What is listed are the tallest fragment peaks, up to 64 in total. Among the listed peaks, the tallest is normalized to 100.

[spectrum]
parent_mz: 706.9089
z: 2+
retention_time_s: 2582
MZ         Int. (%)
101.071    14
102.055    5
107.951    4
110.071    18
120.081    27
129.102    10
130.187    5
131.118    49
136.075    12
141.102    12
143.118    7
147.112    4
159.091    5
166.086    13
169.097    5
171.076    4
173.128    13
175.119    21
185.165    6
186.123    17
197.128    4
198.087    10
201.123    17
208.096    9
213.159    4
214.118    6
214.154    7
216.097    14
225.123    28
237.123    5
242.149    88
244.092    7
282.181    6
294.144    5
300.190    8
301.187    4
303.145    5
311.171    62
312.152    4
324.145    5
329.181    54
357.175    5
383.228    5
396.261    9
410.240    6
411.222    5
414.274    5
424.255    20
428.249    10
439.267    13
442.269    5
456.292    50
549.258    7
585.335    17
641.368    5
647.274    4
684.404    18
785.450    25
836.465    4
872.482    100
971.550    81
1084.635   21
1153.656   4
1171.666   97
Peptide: IQSIVSTVEPALR
Confidence: very high, 99%
Elemental formula: C62H109N17O20
Calculated monoisotopic mass: 1411.8035 Da
Share of listed intensity explained: 76%
Cleavage: one end was not made by the enzyme
Annotated peaks: y1 at 175.119, y4 at 456.292, y5 at 585.335, y6 at 684.404, y7 at 785.450, y8 at 872.482, y9 at 971.550, y10 at 1084.635, y11 at 1171.666, b2 at 242.149, b3 at 329.181, b4 at 442.269, y4-NH3 at 439.267, y11-H2O at 1153.656, b2-NH3 at 225.123, b3-H2O at 311.171, b3-NH3 at 312.152, b4-H2O at 424.255, a2 at 214.154, a3 at 301.187, a4 at 414.274, int(PA-CO) at 141.102, int(PA) at 169.097, int(SI-CO) at 173.128, int(IV-CO) at 185.165, int(QS-H2O) at 198.087, int(SI) at 201.123, int(IV) at 213.159, int(QS) at 216.097, int(PAL) at 282.181, int(SIV) at 300.190, int(EPAL) at 411.222, int(QSIV) at 428.249, imm. Q at 101.071, imm. E at 102.055

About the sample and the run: The sample: genotype: wild type; material: liver. Protease used: trypsin. MS/MS fragmentation: HCD.